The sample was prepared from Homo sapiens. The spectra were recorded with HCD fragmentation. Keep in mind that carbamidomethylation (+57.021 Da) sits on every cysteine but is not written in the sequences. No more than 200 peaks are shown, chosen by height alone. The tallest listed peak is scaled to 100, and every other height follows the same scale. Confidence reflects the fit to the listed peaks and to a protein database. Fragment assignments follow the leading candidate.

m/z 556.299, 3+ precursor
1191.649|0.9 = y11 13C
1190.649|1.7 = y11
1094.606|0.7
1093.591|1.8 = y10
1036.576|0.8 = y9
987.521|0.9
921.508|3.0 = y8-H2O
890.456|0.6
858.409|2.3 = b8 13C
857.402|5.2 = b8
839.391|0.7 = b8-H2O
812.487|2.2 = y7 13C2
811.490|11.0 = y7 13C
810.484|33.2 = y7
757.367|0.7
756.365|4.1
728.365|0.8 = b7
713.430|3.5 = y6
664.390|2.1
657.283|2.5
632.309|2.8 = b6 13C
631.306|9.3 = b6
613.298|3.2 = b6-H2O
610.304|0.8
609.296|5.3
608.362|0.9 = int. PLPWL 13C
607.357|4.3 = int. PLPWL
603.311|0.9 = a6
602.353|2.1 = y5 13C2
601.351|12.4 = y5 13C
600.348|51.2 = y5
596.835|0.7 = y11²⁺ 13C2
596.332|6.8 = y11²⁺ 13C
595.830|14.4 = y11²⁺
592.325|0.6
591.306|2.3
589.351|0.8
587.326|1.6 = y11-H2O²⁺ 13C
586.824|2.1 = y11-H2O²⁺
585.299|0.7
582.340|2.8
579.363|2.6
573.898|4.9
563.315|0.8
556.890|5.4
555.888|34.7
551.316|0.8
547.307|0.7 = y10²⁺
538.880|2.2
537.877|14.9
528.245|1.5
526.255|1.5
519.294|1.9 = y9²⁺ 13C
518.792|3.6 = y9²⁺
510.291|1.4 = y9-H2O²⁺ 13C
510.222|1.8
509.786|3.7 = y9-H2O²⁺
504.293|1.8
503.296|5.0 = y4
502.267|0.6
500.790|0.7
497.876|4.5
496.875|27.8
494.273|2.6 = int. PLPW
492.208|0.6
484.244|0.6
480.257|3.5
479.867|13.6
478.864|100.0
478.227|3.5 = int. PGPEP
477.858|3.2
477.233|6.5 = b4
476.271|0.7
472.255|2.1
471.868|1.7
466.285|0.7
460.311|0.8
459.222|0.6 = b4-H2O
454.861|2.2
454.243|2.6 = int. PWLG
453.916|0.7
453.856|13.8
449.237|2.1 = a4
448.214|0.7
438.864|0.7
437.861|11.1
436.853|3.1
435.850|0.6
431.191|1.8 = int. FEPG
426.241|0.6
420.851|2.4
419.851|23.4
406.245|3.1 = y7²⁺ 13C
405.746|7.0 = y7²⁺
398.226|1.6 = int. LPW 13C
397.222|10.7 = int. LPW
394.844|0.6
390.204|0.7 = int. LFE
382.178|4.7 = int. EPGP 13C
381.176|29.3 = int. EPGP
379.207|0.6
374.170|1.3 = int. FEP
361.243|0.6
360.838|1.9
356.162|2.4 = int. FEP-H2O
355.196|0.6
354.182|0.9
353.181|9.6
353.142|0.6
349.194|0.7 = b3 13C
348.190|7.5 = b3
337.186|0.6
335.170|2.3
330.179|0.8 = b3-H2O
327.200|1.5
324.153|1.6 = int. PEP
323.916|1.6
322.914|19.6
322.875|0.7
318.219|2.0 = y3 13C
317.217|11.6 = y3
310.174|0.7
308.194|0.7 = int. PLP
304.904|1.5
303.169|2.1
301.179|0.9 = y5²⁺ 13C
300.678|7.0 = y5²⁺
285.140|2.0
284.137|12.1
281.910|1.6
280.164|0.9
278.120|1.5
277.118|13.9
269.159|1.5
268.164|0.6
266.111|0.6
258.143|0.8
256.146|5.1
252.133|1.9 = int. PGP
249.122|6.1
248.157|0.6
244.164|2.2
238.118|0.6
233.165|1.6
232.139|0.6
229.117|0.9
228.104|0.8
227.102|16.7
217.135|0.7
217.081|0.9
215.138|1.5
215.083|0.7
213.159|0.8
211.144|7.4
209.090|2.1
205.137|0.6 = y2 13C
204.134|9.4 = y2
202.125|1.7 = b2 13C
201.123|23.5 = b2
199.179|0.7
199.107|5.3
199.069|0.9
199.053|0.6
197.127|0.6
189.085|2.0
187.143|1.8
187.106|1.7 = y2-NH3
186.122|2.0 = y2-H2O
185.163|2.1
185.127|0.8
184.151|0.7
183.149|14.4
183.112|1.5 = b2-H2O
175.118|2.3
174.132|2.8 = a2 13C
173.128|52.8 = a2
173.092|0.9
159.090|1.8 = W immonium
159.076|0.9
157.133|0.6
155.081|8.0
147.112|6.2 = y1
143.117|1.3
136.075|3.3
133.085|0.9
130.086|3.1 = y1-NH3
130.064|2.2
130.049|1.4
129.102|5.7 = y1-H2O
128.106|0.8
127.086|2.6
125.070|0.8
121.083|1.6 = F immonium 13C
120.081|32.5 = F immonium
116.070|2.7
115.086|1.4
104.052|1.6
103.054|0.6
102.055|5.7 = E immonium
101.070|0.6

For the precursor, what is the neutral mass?
Mass (neutral) 1665.875 Da, computed as (m/z − 1.00728) × 3.

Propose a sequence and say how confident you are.
1. SLFEPGPEPLPWLGK [99%]